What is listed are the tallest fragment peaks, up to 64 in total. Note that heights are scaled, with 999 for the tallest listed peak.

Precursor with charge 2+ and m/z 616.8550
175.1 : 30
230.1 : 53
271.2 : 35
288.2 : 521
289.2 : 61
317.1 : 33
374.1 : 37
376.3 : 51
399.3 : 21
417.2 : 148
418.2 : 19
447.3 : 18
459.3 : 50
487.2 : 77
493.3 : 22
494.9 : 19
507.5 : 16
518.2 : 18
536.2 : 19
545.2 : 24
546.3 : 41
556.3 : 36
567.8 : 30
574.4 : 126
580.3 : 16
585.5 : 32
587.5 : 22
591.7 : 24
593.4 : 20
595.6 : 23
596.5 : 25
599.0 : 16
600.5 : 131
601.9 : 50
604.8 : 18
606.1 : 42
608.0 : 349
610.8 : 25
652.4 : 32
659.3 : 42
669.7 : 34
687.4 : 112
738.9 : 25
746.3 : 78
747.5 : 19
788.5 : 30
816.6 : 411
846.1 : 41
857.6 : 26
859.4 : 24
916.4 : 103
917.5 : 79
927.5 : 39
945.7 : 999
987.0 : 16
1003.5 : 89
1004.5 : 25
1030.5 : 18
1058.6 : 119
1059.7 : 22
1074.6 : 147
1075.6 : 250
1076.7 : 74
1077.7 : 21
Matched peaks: 175.1 (y1), 271.2 (y2-NH3), 288.2 (y2), 317.1 (b1), 399.3 (y3-H2O), 417.2 (y3), 418.2 (y3 M+1), 459.3 (a3), 487.2 (b3), 556.3 (b4-H2O), 574.4 (b4), 608.0 (parent-H2O²⁺), 687.4 (b5), 746.3 (y6), 747.5 (y6 M+1), 788.5 (a6), 816.6 (b6), 859.4 (y7), 916.4 (y8), 927.5 (b7-H2O), 945.7 (b7), 1058.6 (b8), 1059.7 (b8 M+1)
Candidates, best first:
* [TMT6plex]-SGLSLEELR (near certain)
Calculated mass: 1231.6975 Da
Precursor mass error: -1.7 ppm
Source protein: Kinesin-like protein KIF1B (KIF1B, O60333)
Position in protein: 1054-1062
Order taken from the database: none

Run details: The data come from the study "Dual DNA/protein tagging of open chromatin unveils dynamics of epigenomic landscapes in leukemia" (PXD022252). Source species: Homo sapiens. The sample: material: nuclear lysate; extract: streptavidin enrichment of biotin-tagged chromatin proteins. Proteins were proteolysed with trypsin. How were the spectra acquired? On LTQ Orbitrap, using CID. Fragment tolerance: 0.5 m/z.